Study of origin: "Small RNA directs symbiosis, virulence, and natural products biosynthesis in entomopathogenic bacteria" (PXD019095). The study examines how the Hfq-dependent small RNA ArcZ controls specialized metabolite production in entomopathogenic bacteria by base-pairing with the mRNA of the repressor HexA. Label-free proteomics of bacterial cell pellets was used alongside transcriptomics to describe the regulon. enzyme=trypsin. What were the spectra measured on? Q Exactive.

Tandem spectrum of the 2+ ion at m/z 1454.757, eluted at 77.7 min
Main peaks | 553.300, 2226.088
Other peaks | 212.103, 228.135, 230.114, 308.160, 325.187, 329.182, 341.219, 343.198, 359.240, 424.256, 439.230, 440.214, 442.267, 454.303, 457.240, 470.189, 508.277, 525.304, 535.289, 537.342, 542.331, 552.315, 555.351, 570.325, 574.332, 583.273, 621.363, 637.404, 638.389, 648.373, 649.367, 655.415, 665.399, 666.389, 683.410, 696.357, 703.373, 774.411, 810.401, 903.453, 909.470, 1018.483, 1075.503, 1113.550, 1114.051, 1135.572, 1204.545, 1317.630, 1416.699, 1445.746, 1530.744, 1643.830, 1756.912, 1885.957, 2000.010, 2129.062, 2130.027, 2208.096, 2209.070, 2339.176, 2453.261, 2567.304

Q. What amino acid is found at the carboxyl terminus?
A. Arginine, R.

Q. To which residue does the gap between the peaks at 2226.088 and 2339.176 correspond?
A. The gap equals 113.088 and corresponds to leucine or isoleucine (L/I), which has a residue mass of 113.084.

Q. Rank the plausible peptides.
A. QTINLIPENEILNVLEGDEAETNALR - 99%

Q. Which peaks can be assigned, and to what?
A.
- y3, 359.240
- y5, 574.332
- y6, 703.373
- y7, 774.411
- y8, 903.453
- y9, 1018.483
- y10, 1075.503
- y11, 1204.545
- y12, 1317.630
- y13, 1416.699
- y14, 1530.744
- y15, 1643.830
- y16, 1756.912
- y17, 1885.957
- y18, 2000.010
- y20, 2226.088
- y20^2, 1113.550
- y21, 2339.176
- b2, 230.114
- b3, 343.198
- b4, 457.240
- b5, 570.325
- b6, 683.410
- y20-18, 2208.096
- y20-17, 2209.070
- b2-18, 212.103
- b3-18, 325.187
- b4-18, 439.230
- b4-17, 440.214
- b5-18, 552.315
- b5-17, 553.300
- b6-18, 665.399
- b6-17, 666.389
- b10-17, 1135.572
- a5, 542.331
- a6, 655.415
- precursor-18^2, 1445.746
- int. IN, 228.135
- int. TIN, 329.182
- int. INL, 341.219
- int. TINL, 442.267
- int. INLI, 454.303
- int. PENE, 470.189
- int. PENEI, 583.273
- int. PENEIL, 696.357
- y20^2 iso1, 1114.051